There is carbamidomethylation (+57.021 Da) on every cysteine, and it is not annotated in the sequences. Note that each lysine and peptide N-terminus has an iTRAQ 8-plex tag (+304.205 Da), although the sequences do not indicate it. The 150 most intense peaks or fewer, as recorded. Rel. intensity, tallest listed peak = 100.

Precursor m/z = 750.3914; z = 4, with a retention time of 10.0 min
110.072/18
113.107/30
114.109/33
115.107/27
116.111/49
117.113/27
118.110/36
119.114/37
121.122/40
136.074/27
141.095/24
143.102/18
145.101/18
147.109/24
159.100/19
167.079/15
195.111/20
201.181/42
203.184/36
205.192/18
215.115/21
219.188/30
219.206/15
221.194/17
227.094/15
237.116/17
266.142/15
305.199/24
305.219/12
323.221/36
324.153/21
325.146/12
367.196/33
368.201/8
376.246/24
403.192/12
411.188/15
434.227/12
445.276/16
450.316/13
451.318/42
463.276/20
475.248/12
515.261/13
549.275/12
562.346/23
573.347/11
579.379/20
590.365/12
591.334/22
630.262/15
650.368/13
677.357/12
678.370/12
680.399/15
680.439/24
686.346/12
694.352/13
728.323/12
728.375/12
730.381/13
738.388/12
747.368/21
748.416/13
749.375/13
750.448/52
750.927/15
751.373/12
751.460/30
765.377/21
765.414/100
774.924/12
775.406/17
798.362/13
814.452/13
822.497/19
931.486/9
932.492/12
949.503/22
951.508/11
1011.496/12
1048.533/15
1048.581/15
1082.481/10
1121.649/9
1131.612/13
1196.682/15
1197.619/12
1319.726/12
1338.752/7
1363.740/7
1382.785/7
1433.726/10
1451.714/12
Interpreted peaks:
- 451.32: y1
- 579.38: y2
- 822.50: y5
- 774.92: y13++
- 376.25: b1
- 463.28: b2
- 591.33: b3
- 678.37: b4
- 765.41: b5
- 949.50: b7
- 562.35: y2-NH3
- 445.28: b2-H2O
- 931.49: b7-H2O
- 1131.61: b9-H2O
- 1433.73: b12-NH3
- 324.15: int(PPE)
- 411.19: int(SPPE)
- 113.11: reporter ion
- 114.11: reporter ion
- 115.11: reporter ion
- 116.11: reporter ion
- 117.11: reporter ion
- 118.11: reporter ion
- 119.11: reporter ion
- 121.12: reporter ion
Likeliest peptide: ASQSSPSVTVDSPPESSSAAAATQK
Reliability: high
PTMs: only the fixed ones | Formula: C111[13C]14H208N34[15N]2O48 | Calculated mass: 2997.5352 Da | Intensity explained: 37% | Bond coverage: 10 of 24 | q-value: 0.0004 | Protein: Dihydroxy-acid dehydratase (Ahy_B04g069398, A0A444ZCI6) | Position in protein: 26-50 | Organism: Arachis hypogaea | Measured neutral mass: 2997.536 Da | Residues the ladder does not order: P6-S7, V8-S12, P13-A20, A21-T23

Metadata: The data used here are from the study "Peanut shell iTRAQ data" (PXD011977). Sample organism: Arachis hypogaea. Recorded for this sample: run type: fraction series; material: shell; extract: high-pH reversed-phase peptide fraction; itraq channels: mixed treatment conditions. The proteins had been digested by trypsin. Spectra from TripleTOF 5600.